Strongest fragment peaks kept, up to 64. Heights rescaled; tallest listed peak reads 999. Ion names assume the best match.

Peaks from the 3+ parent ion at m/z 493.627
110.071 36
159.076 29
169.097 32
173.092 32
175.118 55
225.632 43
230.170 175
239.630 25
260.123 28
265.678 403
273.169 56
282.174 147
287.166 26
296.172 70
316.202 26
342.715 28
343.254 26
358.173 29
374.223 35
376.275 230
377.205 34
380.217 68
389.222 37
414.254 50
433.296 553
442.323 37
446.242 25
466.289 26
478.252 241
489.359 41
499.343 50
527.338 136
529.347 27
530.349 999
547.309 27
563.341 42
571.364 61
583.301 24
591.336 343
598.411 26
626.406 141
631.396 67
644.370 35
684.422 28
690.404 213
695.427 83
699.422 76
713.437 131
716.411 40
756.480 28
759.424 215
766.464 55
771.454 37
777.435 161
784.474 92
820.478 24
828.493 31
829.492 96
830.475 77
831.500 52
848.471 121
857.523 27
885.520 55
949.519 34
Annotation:
159.076	int. SA
173.092	int. AT
230.170	whole tag
260.123	int. SAT
265.678	y3^2+
316.202	y4^2+
342.715	y5-18^2+
376.275	y1
377.205	b1
414.254	b2-64
433.296	y2
478.252	b2
527.338	b3-64
530.349	y3
563.341	a3
591.336	b3
626.406	b4-64
631.396	y4
684.422	y5-18
690.404	b4
713.437	b5-64
759.424	b5-18
771.454	y6-18
777.435	b5
784.474	b6-64
820.478	a6
848.471	b6
885.520	b7-64
949.519	b7
Top hit: [+229.1629]-M[+15.9949]TLVSATPGK[+229.1629]
Conf.: 0.99
Could also be: none close
Modified residues: a TMT 6/10/11-plex tag on the N-terminus, oxidation on M1 and a TMT 6/10/11-plex tag on K10; Share of listed intensity explained: 74%; From protein: Thioesterase domain-containing protein (ACOT13, A0ABI7ZDU6); Location: 28-37; Organism: Felis catus; Observed mass: 1477.859 Da

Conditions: Organism(s): Felis catus. The sample: material: kidney cortex. Digested with trypsin. Which instrument? Orbitrap Fusion Lumos.